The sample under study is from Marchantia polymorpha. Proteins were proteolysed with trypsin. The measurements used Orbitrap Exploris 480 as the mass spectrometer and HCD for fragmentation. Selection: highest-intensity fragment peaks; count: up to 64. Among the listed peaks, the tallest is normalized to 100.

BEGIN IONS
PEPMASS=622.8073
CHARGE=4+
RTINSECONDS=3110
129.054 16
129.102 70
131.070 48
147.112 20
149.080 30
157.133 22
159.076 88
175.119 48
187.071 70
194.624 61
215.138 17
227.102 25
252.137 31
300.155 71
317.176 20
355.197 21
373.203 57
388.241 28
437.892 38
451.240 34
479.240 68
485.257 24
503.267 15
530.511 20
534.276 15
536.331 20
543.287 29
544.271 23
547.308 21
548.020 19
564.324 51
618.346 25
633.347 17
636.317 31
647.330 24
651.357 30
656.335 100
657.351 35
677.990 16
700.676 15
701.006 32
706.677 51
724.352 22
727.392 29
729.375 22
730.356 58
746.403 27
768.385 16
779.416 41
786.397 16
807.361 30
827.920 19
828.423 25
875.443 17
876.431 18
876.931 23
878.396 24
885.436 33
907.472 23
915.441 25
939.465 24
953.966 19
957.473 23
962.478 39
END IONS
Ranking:
1. DAIAPNHDTLEPEKPDLEN[Deamidated]GRR (confidence 99%)
Mods: deamidation on N19
Chemical formula: C104H166N32O39
Theoretical neutral mass: 2487.1990 Da
Matched intensity: 57%
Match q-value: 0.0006
From protein: non-specific serine/threonine protein kinase (AXG93_723s1140, A0A176VD17)
Residues: 10-31
Stretches of unproven order: D1-A2, P5-N6, T9-E11, P12-E13, P15-D16, L17-E18, G20-R21
Fragment assignments:
- 159.08: a2
- 175.12: y1
- 187.07: b2
- 194.62: y3²⁺
- 215.14: internal-TL
- 227.10: internal-EP
- 252.14: y4²⁺
- 300.16: b3
- 355.20: internal-PEK
- 373.20: y6²⁺
- 388.24: y3
- 437.89: y11³⁺
- 479.24: y8²⁺
- 485.26: y4-H2O
- 503.27: y4
- 534.28: y9-H2O²⁺
- 543.29: y9²⁺
- 548.02: y19⁴⁺
- 636.32: y16³⁺
- 647.33: y11-H2O²⁺
- 656.34: y11²⁺
- 706.68: y18³⁺
- 730.36: y19³⁺
- 827.92: y14²⁺
- 828.42: y14²⁺ isotope
- 876.43: y15-H2O²⁺
- 876.93: y15-H2O²⁺ isotope
- 885.44: y15²⁺
- 939.47: y8-H2O
- 953.97: y16²⁺
- 957.47: y8